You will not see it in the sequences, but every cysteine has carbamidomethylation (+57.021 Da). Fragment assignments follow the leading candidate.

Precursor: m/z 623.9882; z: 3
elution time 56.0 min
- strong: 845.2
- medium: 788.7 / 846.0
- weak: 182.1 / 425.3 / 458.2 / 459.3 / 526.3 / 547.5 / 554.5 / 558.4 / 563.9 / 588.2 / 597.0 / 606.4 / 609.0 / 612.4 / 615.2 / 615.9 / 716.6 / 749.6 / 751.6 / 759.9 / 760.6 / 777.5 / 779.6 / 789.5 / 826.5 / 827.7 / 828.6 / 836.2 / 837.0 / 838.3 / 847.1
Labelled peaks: y1 +Y (182.1); y10++ (547.5); y15++ (827.7); b11++ (609.0); b13++ +QS (716.6); b14++ +S (759.9); b15++ +G (788.7); b16++ +L (845.2)
Sequence: TN(deam)GVRTFPSVRQSSGLY (confidence 0.90)
PTMs: deamidation on N2; Theoretical neutral mass: 1868.9381 Da; Mass error: +2.5 ppm; Bond coverage: 7 of 16; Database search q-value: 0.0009; Residues the ladder does not order: T1-N2, G3-F7, P8-R11, Q12-S13

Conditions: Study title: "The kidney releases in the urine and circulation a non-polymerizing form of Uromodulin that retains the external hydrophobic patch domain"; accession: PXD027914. Sample from Homo sapiens. Sample conditions: method: Orbitrap Fusion Lumos, chymotrypsin digest, CID. Cleavage enzyme: chymotrypsin. Fragmentation was carried out by CID. Low-resolution MS/MS; allow 0.5 m/z on fragment masses.